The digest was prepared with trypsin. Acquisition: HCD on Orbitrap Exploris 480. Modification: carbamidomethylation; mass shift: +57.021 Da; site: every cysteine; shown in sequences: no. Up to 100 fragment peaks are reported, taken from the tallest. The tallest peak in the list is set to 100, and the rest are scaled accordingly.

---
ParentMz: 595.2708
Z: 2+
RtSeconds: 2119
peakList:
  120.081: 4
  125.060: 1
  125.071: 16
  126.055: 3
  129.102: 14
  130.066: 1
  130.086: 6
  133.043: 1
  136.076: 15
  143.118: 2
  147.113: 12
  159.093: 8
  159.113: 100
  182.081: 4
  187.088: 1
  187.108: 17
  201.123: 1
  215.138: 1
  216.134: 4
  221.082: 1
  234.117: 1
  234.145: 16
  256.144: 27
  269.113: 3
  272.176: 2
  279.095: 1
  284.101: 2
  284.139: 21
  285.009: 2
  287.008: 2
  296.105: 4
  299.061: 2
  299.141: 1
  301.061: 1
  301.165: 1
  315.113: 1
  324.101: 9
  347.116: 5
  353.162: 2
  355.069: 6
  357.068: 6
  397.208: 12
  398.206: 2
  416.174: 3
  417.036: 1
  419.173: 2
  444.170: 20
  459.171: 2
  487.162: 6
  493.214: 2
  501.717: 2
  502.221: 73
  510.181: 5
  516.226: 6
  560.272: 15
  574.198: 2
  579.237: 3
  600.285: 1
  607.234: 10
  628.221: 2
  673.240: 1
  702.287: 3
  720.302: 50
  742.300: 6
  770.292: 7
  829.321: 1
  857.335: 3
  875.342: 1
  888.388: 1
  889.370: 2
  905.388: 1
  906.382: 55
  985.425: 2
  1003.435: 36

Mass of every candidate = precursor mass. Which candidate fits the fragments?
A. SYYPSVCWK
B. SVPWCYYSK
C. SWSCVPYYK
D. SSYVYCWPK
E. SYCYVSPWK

B
Matched b and y ions by option: 3 for A, 9 for B, 1 for C, 1 for D and 3 for E.

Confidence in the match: secure
Peak identities: 129.102 (y1-H2O); 130.086 (y1-NH3); 133.043 (imm C(cam)); 136.076 (imm Y); 147.113 (y1); 159.093 (imm W); 159.113 (a2); 187.108 (b2); 216.134 (y2-H2O); 234.145 (y2); 256.144 (int PW-CO); 284.139 (int PW); 296.105 (int CY-CO); 324.101 (int CY); 347.116 (int WC); 397.208 (y3); 444.170 (int PWC); 487.162 (int CYY); 493.214 (y7-H2O(2+)); 502.221 (y7(2+)); 510.181 (int WCY); 560.272 (y4); 574.198 (int CYYS); 607.234 (int PWCY); 673.240 (int WCYY); 702.287 (y5-H2O); 720.302 (y5); 770.292 (int PWCYY); 857.335 (int PWCYYS); 906.382 (y6); 985.425 (y7-H2O); 1003.435 (y7)